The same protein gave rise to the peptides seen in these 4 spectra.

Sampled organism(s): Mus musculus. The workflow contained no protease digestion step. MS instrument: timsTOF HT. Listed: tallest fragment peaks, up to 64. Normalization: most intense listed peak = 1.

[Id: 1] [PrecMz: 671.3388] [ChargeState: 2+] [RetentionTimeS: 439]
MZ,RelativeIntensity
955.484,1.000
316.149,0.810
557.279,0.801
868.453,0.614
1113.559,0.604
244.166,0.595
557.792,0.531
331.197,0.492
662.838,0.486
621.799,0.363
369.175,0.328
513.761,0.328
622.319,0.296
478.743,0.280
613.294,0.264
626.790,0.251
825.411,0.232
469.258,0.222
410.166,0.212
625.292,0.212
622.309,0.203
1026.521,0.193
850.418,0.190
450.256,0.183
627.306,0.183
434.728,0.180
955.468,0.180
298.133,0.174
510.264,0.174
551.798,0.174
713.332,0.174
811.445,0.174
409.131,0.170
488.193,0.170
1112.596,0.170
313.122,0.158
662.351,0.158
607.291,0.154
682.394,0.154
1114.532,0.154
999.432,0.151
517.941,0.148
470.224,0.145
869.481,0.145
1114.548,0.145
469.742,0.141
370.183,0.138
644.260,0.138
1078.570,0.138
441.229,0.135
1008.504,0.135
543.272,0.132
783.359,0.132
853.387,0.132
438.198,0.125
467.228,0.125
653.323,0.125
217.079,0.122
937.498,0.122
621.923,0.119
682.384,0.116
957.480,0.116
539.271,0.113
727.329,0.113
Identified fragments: 244.166 y2; 331.197 y3; 682.384 y6; 811.445 y7; 868.453 y8; 434.728 y8^2; 955.484 y9; 1026.521 y10; 513.761 y10^2; 1113.559 y11; 557.279 y11^2; 621.799 y12^2; 316.149 b3; 469.742 y9-17^2; 1008.504 y10-18; 613.294 y12-17^2; 369.175 b4-18; 217.079 ES internal
Leading candidate: VESASGETLHSPK
Probability correct: 99%
Also possible: -

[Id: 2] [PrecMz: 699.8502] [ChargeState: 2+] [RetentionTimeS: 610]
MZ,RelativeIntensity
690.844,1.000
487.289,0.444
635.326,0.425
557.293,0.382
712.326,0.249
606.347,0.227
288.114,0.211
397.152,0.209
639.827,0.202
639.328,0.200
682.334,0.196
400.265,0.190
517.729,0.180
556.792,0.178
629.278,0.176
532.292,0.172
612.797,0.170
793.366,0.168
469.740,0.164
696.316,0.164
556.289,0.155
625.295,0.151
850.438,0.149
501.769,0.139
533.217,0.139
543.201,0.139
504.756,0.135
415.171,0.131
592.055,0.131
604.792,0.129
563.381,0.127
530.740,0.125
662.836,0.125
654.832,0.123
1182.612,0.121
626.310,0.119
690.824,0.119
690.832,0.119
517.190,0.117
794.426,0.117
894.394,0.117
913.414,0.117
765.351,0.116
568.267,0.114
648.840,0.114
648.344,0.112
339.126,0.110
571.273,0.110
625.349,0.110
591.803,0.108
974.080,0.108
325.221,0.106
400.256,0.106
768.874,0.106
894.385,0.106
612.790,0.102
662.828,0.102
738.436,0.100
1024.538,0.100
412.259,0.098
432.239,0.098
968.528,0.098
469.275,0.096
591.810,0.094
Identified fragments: 400.256 y4; 487.289 y5; 1024.538 y10; 556.289 y11^2; 1182.612 y12; 591.810 y12^2; 635.326 y13^2; 612.797 b12^2; 469.275 y5-18; 543.201 b6-18; 894.394 b9-18; 690.844 precursor-18^2; 412.259 SPKV internal; 556.792 y11^2+i
Leading candidate: ESASGETLHSPKVG
Probability correct: 99%
Also possible: -

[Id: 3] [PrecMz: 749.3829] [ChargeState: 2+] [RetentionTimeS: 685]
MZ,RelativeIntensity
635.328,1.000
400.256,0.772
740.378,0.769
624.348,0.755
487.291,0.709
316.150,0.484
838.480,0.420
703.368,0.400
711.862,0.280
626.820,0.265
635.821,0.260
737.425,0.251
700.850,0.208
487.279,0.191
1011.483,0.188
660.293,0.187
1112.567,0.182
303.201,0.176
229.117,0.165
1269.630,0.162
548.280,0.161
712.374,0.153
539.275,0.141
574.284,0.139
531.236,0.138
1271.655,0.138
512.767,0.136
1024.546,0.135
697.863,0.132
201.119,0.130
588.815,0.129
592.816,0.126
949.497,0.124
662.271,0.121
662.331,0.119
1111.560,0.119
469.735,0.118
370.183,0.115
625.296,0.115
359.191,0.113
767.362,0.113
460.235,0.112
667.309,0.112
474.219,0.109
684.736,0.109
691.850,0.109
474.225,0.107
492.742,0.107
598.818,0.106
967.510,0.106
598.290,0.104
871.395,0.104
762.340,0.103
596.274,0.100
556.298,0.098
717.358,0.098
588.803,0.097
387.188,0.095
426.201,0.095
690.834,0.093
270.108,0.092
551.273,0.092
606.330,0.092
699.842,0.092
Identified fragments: 303.201 y3; 400.256 y4; 487.291 y5; 624.348 y6; 737.425 y7; 838.480 y8; 967.510 y9; 1024.546 y10; 512.767 y10^2; 1111.560 y11; 556.298 y11^2; 1269.630 y13; 635.328 y13^2; 699.842 y14^2; 229.117 b2; 316.150 b3; 387.188 b4; 474.219 b5; 531.236 b6; 660.293 b7; 1011.483 b10; 598.290 b12^2; 662.331 b13^2; 711.862 b14^2; 606.330 y6-18; 949.497 y9-18; 626.820 y13-17^2; 690.834 y14-18^2; 201.119 a2; 359.191 a4; 740.378 precursor-18^2
Leading candidate: VESASGETLHSPKVG
Probability correct: 99%
Also possible: -

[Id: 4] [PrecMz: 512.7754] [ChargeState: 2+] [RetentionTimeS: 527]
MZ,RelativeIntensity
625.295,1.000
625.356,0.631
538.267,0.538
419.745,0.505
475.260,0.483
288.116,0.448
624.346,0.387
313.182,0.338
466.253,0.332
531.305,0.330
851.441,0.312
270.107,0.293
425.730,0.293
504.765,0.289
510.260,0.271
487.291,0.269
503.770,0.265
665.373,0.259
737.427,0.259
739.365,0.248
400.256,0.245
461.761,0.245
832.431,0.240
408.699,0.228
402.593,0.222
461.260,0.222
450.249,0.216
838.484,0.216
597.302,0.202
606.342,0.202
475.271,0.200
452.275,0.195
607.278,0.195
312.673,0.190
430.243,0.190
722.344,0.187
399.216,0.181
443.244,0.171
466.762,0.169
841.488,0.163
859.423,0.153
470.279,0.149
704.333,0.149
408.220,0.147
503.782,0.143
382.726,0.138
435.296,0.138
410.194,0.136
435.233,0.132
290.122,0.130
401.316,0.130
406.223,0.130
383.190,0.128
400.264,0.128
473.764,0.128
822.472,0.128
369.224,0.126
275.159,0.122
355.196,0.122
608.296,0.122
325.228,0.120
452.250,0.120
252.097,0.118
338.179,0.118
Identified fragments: 400.256 y4; 487.291 y5; 624.346 y6; 312.673 y6^2; 737.427 y7; 369.224 y7^2; 838.484 y8; 419.745 y8^2; 288.116 b3; 538.267 b5; 625.295 b6; 722.344 b7; 425.730 b8^2; 475.260 b9^2; 606.342 y6-18; 270.107 b3-18; 383.190 b4-18; 607.278 b6-18; 704.333 b7-18; 832.431 b8-18; 466.253 b9-18^2; 597.302 a6; 503.770 precursor-18^2; 435.233 LHSP internal; 450.249 HSPK internal
Leading candidate: GETLHSPKVG
Probability correct: 99%
Also possible: -

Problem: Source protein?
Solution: Alpha-2-HS-glycoprotein (Ahsg, P29699).

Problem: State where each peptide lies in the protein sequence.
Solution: VESASGETLHSPK (310-322), VESASGETLHSPKVG (310-324), ESASGETLHSPKVG (311-324), GETLHSPKVG (315-324).

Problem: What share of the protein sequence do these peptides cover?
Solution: Residue count: 15 covered of 345 total (4%).